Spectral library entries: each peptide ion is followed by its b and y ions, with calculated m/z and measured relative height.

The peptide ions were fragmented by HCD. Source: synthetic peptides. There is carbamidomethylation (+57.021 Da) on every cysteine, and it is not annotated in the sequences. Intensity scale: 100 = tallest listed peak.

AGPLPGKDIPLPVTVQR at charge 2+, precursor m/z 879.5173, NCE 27
175.119: 5 (y1)
226.119: 37 (b3)
303.178: 3 (y2)
339.203: 14 (b4)
402.246: 2 (y3)
436.255: 5 (b5)
493.277: 3 (b6)
503.294: 5 (y4)
621.372: 5 (b7)
633.382: 2 (y11(2+))
699.415: 20 (y6)
710.420: 100 (y13(2+))
736.399: 10 (b8)
812.499: 2 (y7)
815.488: 16 (y15(2+))
843.999: 7 (y16(2+))
849.483: 27 (b9)
909.552: 78 (y8)
1022.636: 19 (y9)
1059.620: 7 (b11)
1137.663: 23 (y10)
1255.741: 2 (b13)
1265.758: 4 (y11)
1322.779: 8 (y12)
1419.832: 46 (y13)
1455.857: 1 (b15)
1583.916: 1 (b16)

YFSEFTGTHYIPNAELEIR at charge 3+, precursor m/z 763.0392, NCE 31
175.119: 7 (y1)
288.203: 14 (y2)
311.139: 19 (b2)
398.171: 4 (b3)
417.246: 3 (y3)
471.256: 9 (y8(2+))
527.214: 2 (b4)
530.330: 9 (y4)
535.733: 1 (b9(2+))
659.372: 5 (y5)
677.859: 7 (y11(2+))
728.383: 1 (y12(2+))
730.409: 7 (y6)
756.894: 2 (y13(2+))
807.418: 7 (y14(2+))
844.452: 8 (y7)
880.952: 8 (y15(2+))
941.505: 100 (y8)
945.473: 4 (y16(2+))
988.989: 36 (y17(2+))
1054.589: 22 (y9)
1062.523: 5 (y18(2+))
1070.458: 4 (b9)
1217.652: 21 (y10)
1233.521: 4 (b10)
1346.605: 2 (b11)
1354.711: 7 (y11)
1455.759: 1 (y12)
1512.781: 2 (y13)

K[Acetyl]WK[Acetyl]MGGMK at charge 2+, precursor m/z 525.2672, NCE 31
147.113: 18 (y1)
278.153: 4 (y2)
335.175: 6 (y3)
357.192: 20 (b2)
392.196: 27 (y4)
440.214: 5 (y7(2+))
523.237: 42 (y5)
527.298: 22 (b3)
658.338: 3 (b4)
693.342: 100 (y6)
772.381: 6 (b6)
879.422: 52 (y7)
903.422: 2 (b7)

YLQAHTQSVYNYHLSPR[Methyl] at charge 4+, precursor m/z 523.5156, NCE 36
189.135: 16 (y1)
277.155: 9 (b2)
286.187: 14 (y2)
312.185: 36 (y5(2+))
373.219: 51 (y3)
393.716: 11 (y6(2+))
405.213: 1 (b3)
450.738: 8 (y7(2+))
486.303: 100 (y4)
532.270: 16 (y8(2+))
539.271: 17 (y13(3+))
562.950: 5 (y14(3+))
581.804: 5 (y9(2+))
613.309: 1 (b5)
623.362: 67 (y5)
625.320: 12 (y10(2+))
689.349: 6 (y11(2+))
739.873: 11 (y12(2+))
786.426: 19 (y6)
808.402: 8 (y13(2+))
843.921: 1 (y14(2+))
900.469: 22 (y7)
929.448: 1 (b8)
1028.516: 3 (b9)
1063.532: 21 (y8)
1162.600: 3 (y9)
1249.632: 9 (y10)
1305.622: 3 (b11)
1377.691: 3 (y11)
1478.739: 1 (y12)

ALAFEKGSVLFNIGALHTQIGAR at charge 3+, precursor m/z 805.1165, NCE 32
175.119: 9 (y1)
185.128: 25 (b2)
256.166: 28 (b3)
303.178: 9 (y3)
391.717: 16 (y7(2+))
403.234: 6 (b4)
416.262: 5 (y4)
448.259: 6 (y8(2+))
483.778: 4 (y9(2+))
508.792: 2 (b10(2+))
512.288: 15 (y10(2+))
532.277: 6 (b5)
544.320: 9 (y5)
568.830: 11 (y11(2+))
582.327: 4 (b11(2+))
625.852: 7 (y12(2+))
639.348: 7 (b12(2+))
645.368: 36 (y6)
660.372: 3 (b6)
695.890: 3 (b13(2+))
699.386: 8 (y13(2+))
717.393: 3 (b7)
755.928: 8 (y14(2+))
782.427: 47 (y7)
804.425: 5 (b8)
805.462: 100 (y15(2+))
848.978: 4 (y16(2+))
877.489: 21 (y17(2+))
884.991: 2 (b17(2+))
895.511: 20 (y8)
903.493: 11 (b9)
941.536: 19 (y18(2+))
966.548: 16 (y9)
999.544: 5 (b19(2+))
1006.058: 9 (y19(2+))
1016.578: 16 (b10)
1023.569: 70 (y10)
1079.592: 7 (y20(2+))
1115.111: 5 (y21(2+))
1136.653: 13 (y11)
1163.646: 6 (b11)
1250.696: 13 (y12)
1277.689: 10 (b12)
1390.773: 3 (b13)
1397.765: 10 (y13)

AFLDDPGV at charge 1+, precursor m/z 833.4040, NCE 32
175.108: 2 (y2)
219.113: 26 (b2)
272.160: 100 (y3)
332.197: 10 (b3)
387.187: 16 (y4)
447.224: 4 (b4)
562.251: 16 (b5)
615.298: 5 (y6)
659.304: 2 (b6)
716.325: 6 (b7)
762.367: 1 (y7)

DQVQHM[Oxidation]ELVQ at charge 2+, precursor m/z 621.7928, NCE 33
147.076: 100 (y1)
244.093: 21 (b2)
246.145: 24 (y2)
343.161: 4 (b3)
378.161: 1 (b6(2+))
442.682: 12 (b7(2+))
499.224: 3 (b8(2+))
608.279: 8 (b5)
755.314: 5 (b6)
772.366: 1 (y6)
884.357: 22 (b7)
997.441: 20 (b8)
999.493: 1 (y8)
1096.509: 7 (b9)